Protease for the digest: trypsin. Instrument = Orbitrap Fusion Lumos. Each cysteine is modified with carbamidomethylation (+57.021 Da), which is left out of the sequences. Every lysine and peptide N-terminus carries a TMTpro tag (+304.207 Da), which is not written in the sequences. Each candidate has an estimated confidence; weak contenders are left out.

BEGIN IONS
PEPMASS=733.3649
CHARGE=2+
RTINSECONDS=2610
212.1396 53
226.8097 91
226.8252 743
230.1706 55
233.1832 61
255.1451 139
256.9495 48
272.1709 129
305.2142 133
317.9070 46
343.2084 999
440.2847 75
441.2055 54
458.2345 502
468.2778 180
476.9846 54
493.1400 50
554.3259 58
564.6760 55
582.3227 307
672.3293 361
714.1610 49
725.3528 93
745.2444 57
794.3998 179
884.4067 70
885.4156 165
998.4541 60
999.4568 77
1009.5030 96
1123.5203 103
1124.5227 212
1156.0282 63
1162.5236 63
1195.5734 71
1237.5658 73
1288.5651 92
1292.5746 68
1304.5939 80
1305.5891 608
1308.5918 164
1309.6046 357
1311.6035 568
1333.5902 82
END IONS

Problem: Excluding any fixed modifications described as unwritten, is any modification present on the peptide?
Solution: No, nothing to report.

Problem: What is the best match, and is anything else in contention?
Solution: YNPDVDDAPR
Est. probability: 99%

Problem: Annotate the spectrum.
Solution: 255.1451 (y2-NH3) | 272.1709 (y2) | 305.2142 (intact tag) | 343.2084 (y3) | 440.2847 (a1) | 441.2055 (y4-NH3) | 458.2345 (y4) | 468.2778 (b1) | 554.3259 (a2) | 582.3227 (b2) | 672.3293 (y6) | 794.3998 (b4) | 884.4067 (y8) | 998.4541 (y9) | 1123.5203 (b7)

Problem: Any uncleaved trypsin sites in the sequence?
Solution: Count: 0.